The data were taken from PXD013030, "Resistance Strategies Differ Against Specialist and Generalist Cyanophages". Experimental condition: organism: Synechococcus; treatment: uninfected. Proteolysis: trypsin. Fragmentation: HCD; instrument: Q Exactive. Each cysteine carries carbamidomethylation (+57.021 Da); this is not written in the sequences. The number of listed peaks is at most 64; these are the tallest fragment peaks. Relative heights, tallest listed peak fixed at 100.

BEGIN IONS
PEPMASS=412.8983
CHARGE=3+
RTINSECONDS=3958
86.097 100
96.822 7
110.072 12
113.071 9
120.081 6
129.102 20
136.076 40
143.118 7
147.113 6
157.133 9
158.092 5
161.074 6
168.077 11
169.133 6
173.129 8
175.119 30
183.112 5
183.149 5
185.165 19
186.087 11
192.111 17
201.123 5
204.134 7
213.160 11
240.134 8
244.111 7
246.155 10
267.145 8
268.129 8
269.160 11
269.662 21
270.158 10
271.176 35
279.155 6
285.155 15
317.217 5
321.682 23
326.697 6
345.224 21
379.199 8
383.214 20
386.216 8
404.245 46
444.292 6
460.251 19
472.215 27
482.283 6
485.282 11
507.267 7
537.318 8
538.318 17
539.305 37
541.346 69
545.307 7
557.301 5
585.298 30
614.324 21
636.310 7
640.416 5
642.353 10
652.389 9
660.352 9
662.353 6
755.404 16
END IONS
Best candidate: GREEILGVHAR
Conf.: 0.99
Close rivals: n/a
Calculated monoisotopic mass: 1235.6735 Da; Error: -0.3 ppm; Intensity explained: 35%; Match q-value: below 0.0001
Assigned peaks: L/I immonium 86.10; H immonium 110.07; y1-NH3 158.09; y1 175.12; y3(2+) 192.11; y2 246.16; y5(2+) 270.16; y6(2+) 326.70; y3 383.21; b4 472.22; y4 482.28; y5 539.31; a5 557.30; b5 585.30; y6 652.39; b7 755.40
Looks chimeric with: QGVPVAVR [z=2] - b2 186.09; b3 285.16; y3 345.22; y4 444.29; y5 541.35; y6 640.42